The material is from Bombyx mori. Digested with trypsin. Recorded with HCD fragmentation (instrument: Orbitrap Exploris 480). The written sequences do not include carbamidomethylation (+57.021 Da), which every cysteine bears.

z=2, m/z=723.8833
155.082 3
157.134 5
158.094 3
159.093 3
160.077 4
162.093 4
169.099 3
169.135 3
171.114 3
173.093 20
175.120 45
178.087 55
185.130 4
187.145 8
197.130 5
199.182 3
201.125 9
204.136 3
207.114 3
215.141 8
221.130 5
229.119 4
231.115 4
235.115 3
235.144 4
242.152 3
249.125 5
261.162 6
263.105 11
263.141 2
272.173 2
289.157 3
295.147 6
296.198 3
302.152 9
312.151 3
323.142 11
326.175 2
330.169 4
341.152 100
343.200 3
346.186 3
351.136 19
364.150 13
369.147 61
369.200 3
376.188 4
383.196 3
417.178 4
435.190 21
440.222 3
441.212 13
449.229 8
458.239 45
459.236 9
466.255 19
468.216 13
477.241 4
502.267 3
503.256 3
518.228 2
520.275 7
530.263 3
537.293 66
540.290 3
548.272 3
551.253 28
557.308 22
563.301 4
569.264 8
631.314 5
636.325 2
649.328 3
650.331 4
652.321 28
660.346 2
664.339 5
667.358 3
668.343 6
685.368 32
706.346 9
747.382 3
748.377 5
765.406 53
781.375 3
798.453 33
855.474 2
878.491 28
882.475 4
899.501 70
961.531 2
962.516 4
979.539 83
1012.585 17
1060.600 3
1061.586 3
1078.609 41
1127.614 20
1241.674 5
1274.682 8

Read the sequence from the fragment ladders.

Precursor at m/z 723.8833 and 2+, hence neutral mass 1445.752 Da.

y series read C-terminus first; origin at water plus a proton (19.018):
y1 175.120: +156.102 = R
y ion 458.239: +283.119 = maybe P + W; order not shown
y ion 557.308: +99.069 = V
y ion 685.368: +128.060 = Q
y ion 798.453: +113.085 = L/I
y ion 899.501: +101.048 = T
y ion 1012.585: +113.084 = L/I
y ion 1127.614: +115.029 = D
y ion 1274.682: +147.068 = F
Gap between the last y ion and the whole peptide (MH+): 172.08 = maybe A + T; order not shown

b ions read from the N-terminal end; the starting point is a proton (1.007):
b2 173.093: +172.086 = maybe A + T; order not shown
b4 435.190: +262.097 = maybe D + F, or M + M; order not shown
b5 548.272: +113.082 = L/I
b6 649.328: +101.056 = T

Partial sequence: {172.086}FDLTLQV{283.119}R. L stands for leucine or isoleucine, which have the same mass.

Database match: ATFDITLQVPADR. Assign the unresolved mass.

172.086 Da is AT, whose residues add up to 172.085.
283.119 Da is PAD, whose residues add up to 283.117.
The whole peptide comes to 1445.751 Da, against 1445.752 measured.

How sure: 90%
Fragment annotation:
155.082 b2-H2O
158.094 y1-NH3
173.093 b2
175.120 y1
302.152 b3-H2O
330.169 internal DIT
343.200 internal TLQ
364.150 internal TFD
376.188 internal FDI
383.196 internal VPAD
417.178 b4-H2O
435.190 b4
441.212 y4-NH3
458.239 y4
477.241 internal TFDI
530.263 b5-H2O
548.272 b5
557.308 y5
631.314 b6-H2O
649.328 b6
667.358 y6-H2O
668.343 y6-NH3
685.368 y6
798.453 y7
882.475 y8-NH3
899.501 y8
1012.585 y9
1127.614 y10
1274.682 y11